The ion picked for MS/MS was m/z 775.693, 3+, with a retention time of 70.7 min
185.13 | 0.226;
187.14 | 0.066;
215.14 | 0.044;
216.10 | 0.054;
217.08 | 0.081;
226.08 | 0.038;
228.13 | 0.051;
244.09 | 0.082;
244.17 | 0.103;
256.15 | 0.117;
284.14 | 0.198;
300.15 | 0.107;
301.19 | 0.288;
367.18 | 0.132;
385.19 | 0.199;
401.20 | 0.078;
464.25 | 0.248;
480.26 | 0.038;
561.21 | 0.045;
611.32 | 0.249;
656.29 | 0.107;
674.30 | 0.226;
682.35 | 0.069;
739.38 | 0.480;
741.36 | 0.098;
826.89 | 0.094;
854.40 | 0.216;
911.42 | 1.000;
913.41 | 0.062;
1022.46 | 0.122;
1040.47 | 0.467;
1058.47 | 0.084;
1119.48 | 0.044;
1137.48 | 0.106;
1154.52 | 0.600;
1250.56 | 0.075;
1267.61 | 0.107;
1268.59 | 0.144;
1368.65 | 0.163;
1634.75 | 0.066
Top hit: ALDTSGEPWTLNEGDGAFYGPK
Reliability: confident
Chemical formula: C104H149N25O36 | Calculated mass: 2324.0597 Da | Explained intensity: 96% | Cleavages seen: 16 of 21 | Source protein: threonine--tRNA ligase (SMACR_02860, A0A8S8ZW94) | Location: 267-288 | Residues the ladder does not order: A1-L2, S5-E7, P8-W9, P21-K22
Fragment assignments:
b(2)	185.13
TL-28 internal	187.14
TL internal	215.14
NE-28 internal	216.10
DT internal	217.08
NE-18 internal	226.08
LN internal	228.13
NE internal	244.09
y(2)	244.17
PW-28 internal	256.15
PW internal	284.14
b(3)	300.15
y(3)	301.19
PWT-18 internal	367.18
PWT internal	385.19
b(4)	401.20
y(4)	464.25
y(5)	611.32
b(7)-18	656.29
b(7)	674.30
y(6)	682.35
y(7)	739.38
PWTLNE internal	741.36
y(8)	854.40
y(9)	911.42
y(10)-18	1022.46
y(10)	1040.47
b(10)	1058.47
y(11)-17	1137.48
y(11)	1154.52
y(12)-17	1250.56
y(12)	1267.61
b(12)-17	1268.59
y(13)	1368.65
y(15)-17	1634.75

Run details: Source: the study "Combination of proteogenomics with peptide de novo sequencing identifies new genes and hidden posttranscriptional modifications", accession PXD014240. Source organism: Sordaria macrospora. Cleaved with trypsin.